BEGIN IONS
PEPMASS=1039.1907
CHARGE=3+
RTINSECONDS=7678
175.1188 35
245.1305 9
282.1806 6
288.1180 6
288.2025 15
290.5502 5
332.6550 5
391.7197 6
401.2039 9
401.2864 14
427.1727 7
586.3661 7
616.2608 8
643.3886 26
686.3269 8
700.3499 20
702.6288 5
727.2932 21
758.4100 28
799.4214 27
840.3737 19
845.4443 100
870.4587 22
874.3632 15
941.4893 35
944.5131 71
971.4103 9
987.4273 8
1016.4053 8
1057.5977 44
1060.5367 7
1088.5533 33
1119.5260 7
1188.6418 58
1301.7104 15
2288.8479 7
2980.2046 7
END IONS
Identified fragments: 175.1188 = y(1), 288.2025 = y(2), 401.2864 = y(3), 586.3661 = y(5), 643.3886 = y(6), 758.4100 = y(7), 845.4443 = y(8), 944.5131 = y(9), 1057.5977 = y(10), 1188.6418 = y(11), 1301.7104 = y(12), 288.1180 = b(3), 401.2039 = b(4), 700.3499 = b(7), 799.4214 = b(8), 870.4587 = b(9), 941.4893 = b(10), 1088.5533 = b(11), 245.1305 = int IM
Rank 1: TGEIGELVAAFPVDDGDQIMLVSDGGQLIR
Assignment confidence: 0.99
Also possible: none found
PTMs: none
Error: -1.3 ppm
Explained intensity: 78%

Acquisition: Proteins were digested with trypsin. Spectra were recorded on Orbitrap Exploris 480 using HCD fragmentation.